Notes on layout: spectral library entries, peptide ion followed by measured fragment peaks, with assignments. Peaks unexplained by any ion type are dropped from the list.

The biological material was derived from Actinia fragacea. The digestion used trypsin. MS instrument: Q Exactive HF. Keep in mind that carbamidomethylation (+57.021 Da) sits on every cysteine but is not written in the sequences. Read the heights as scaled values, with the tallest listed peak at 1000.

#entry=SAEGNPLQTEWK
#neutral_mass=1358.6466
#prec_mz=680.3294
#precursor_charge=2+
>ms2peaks
101.071: 52 = imm. Q
102.055: 175 = imm. E
129.102: 160 = y1-H2O
130.086: 61 = y1-NH3
131.081: 354 = a2
147.112: 138 = y1
159.076: 483 = b2
159.091: 87 = imm. W
169.060: 80 = int(EG-H2O)
172.071: 34 = int(GN)
173.091: 34 = int(AE-CO)
183.148: 131 = int(PL-CO)
187.071: 75 = int(EG)
201.086: 78 = int(AE)
211.143: 71 = int(PL)
212.102: 31 = int(NP)
230.112: 32 = int(QT)
258.107: 49 = int(AEG)
270.107: 47 = b3-H2O
283.102: 144 = int(EGN-H2O)
288.118: 128 = b3
301.113: 106 = int(EGN)
325.184: 32 = int(NPL)
327.128: 42 = b4-H2O
333.190: 170 = y2
339.201: 144 = int(PLQ)
345.138: 47 = b4
417.174: 41 = int(TEW)
440.248: 34 = int(PLQT)
442.154: 71 = b5-NH3
444.221: 40 = y3-H2O
451.240: 131 = y7 2+
459.181: 44 = b5
462.232: 65 = y3
563.279: 242 = y4
569.289: 122 = int(PLQTE)
673.327: 49 = y5-H2O
674.310: 77 = y5-NH3
691.337: 164 = y5
755.369: 61 = int(PLQTEW)
804.420: 95 = y6
883.465: 60 = y7-H2O
901.472: 1000 = y7
1015.518: 71 = y8
1072.537: 235 = y9
1201.575: 91 = y10
Certainty: very high

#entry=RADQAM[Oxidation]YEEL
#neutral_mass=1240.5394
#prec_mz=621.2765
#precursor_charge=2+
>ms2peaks
102.055: 322 = imm. E
132.101: 508 = y1
136.075: 1000 = imm. Y
243.133: 687 = y2-H2O
293.112: 323 = int(YE)
343.169: 160 = b3
345.155: 416 = b6 2+
542.264: 485 = b5
689.299: 947 = b6
852.358: 489 = b7
917.404: 295 = b8-CH4SO
981.400: 367 = b8
1110.440: 230 = b9
Certainty: very high

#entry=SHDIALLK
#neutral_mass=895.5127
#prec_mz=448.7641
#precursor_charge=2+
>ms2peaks
101.107: 38 = imm. K
110.071: 313 = imm. H
129.102: 1000 = y1-H2O
130.086: 704 = y1-NH3
147.112: 883 = y1
157.133: 680 = int(IA-CO)
185.127: 143 = int(IA)
197.102: 226 = a2
201.123: 107 = int(DI-CO)
207.087: 80 = b2-H2O
225.097: 883 = b2
229.117: 123 = int(DI)
242.185: 52 = y2-H2O
253.092: 70 = int(HD)
260.195: 374 = y2
298.211: 63 = int(IAL)
300.154: 368 = int(DIA)
322.112: 84 = b3-H2O
340.123: 379 = b3
366.176: 41 = int(HDI)
373.279: 103 = y3
405.246: 421 = y7 2+
413.237: 253 = int(DIAL)
425.211: 87 = a4
437.212: 75 = int(HDIA)
444.315: 112 = y4
453.207: 214 = b4
496.250: 77 = a5
506.233: 74 = b5-H2O
524.243: 748 = b5
557.399: 122 = y5
609.331: 84 = a6
619.315: 71 = b6-H2O
637.327: 460 = b6
672.425: 479 = y6
750.409: 43 = b7
Certainty: very high